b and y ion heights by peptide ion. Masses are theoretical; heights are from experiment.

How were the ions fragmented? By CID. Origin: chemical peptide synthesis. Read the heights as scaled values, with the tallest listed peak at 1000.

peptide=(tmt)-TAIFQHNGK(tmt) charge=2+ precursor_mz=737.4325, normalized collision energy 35
```text
331.218 -- 240 = b1
342.703 -- 30 = y4^2
376.276 -- 200 = y1
402.255 -- 550 = b2
433.297 -- 410 = y2
464.266 -- 20 = b6^2
480.267 -- 30 = y6^2
515.339 -- 760 = b3
536.809 -- 40 = y7^2
547.340 -- 690 = y3
572.327 -- 90 = y8^2
662.407 -- 460 = b4
684.399 -- 1000 = y4
790.466 -- 690 = b5
812.458 -- 240 = y5
927.525 -- 310 = b6
959.526 -- 1000 = y6
1041.568 -- 240 = b7
1072.610 -- 360 = y7
1098.589 -- 70 = b8
1143.647 -- 290 = y8
```

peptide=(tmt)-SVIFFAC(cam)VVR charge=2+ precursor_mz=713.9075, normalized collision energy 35
```text
274.187 -- 64 = y2
302.665 -- 53 = y5^2
317.202 -- 415 = b1
373.256 -- 128 = y3
376.200 -- 1000 = y6^2
416.271 -- 500 = b2
449.734 -- 32 = y7^2
506.276 -- 74 = y8^2
529.355 -- 553 = b3
533.286 -- 149 = y4
555.810 -- 106 = y9^2
604.324 -- 245 = y5
676.423 -- 798 = b4
751.392 -- 298 = y6
823.492 -- 383 = b5
894.529 -- 298 = b6
898.460 -- 840 = y7
1011.544 -- 819 = y8
1054.559 -- 287 = b7
1110.613 -- 404 = y9
1153.628 -- 213 = b8
1252.696 -- 458 = b9
```

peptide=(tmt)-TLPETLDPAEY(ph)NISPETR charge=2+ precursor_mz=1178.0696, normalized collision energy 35
```text
331.218 -- 10 = b1
444.302 -- 160 = b2
502.262 -- 70 = y4
589.294 -- 60 = y5
670.397 -- 80 = b4
702.378 -- 40 = y6
736.309 -- 20 = y12^2
771.445 -- 70 = b5
816.421 -- 30 = y7
843.375 -- 10 = y14^2
884.529 -- 100 = b6
956.422 -- 30 = y16^2
999.556 -- 1000 = b7
1012.964 -- 10 = y17^2
1059.451 -- 70 = y8
1096.609 -- 60 = b8
1167.646 -- 20 = b9
1259.530 -- 80 = y10
1296.688 -- 50 = b10
1356.583 -- 920 = y11
1471.610 -- 70 = y12
1539.718 -- 10 = b11
1584.694 -- 20 = y13
1653.761 -- 10 = b12
1685.742 -- 30 = y14
1766.845 -- 20 = b13
1814.784 -- 20 = y15
1853.877 -- 10 = b14
1911.837 -- 90 = y16
```

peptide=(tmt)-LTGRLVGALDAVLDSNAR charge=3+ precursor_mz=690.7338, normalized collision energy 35
```text
329.216 -- 20 = b4^2
343.254 -- 30 = b1
435.292 -- 20 = b6^2
444.302 -- 10 = b2
447.231 -- 380 = y4
463.803 -- 20 = b7^2
499.321 -- 40 = b8^2
501.323 -- 10 = b3
555.863 -- 80 = b9^2
562.258 -- 70 = y5
613.377 -- 1000 = b10^2
648.896 -- 230 = b11^2
650.846 -- 20 = y13^2
657.424 -- 10 = b4
675.342 -- 140 = y6
698.430 -- 150 = b12^2
754.972 -- 80 = b13^2
774.410 -- 60 = y7
812.485 -- 740 = b14^2
813.950 -- 160 = y16^2
845.448 -- 340 = y8
856.001 -- 30 = b15^2
864.474 -- 70 = y17^2
869.577 -- 20 = b6
913.023 -- 80 = b16^2
926.598 -- 10 = b7
948.541 -- 70 = b17^2
960.474 -- 70 = y9
997.636 -- 20 = b8
1073.559 -- 20 = y10
1201.617 -- 20 = y12
```